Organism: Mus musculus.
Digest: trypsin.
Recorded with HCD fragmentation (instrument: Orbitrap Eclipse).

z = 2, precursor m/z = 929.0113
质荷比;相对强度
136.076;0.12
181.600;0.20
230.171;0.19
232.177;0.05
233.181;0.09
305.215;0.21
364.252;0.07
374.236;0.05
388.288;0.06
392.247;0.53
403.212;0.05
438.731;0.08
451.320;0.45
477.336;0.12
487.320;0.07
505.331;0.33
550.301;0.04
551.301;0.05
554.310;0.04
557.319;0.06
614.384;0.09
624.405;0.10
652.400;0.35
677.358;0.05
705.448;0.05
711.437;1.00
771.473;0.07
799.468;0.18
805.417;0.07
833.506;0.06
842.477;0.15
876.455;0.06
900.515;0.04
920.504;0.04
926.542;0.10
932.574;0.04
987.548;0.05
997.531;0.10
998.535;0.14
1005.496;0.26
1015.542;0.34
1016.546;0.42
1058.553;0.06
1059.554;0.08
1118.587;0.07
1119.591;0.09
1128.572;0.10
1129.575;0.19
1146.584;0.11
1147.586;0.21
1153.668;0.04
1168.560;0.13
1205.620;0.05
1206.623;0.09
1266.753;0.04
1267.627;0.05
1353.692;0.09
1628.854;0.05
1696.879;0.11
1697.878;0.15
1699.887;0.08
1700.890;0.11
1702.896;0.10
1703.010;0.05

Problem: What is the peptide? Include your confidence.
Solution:
#1 [+304.2071]-SIFFESMPYK[+304.2071] 99%

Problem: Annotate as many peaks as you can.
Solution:
451.320,y1
614.384,y2
711.437,y3
842.477,y4
1058.553,y6
1205.620,y7
392.247,b1
505.331,b2
652.400,b3
799.468,b4
1015.542,b6
1146.584,b7
487.320,b2-H2O
997.531,b6-H2O
1128.572,b7-H2O
364.252,a1
477.336,a2
624.405,a3
771.473,a4
987.548,a6
1118.587,a7
920.504,precursor-NH3++
136.076,immonium Y
305.215,intact tag
1016.546,b6 M+1
1059.554,y6 M+1
1119.591,a7 M+1

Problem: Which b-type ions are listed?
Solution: b1, b2, b3, b4, b6 and b7.

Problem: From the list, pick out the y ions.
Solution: y1, y2, y3, y4, y6 and y7.

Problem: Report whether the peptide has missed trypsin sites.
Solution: None.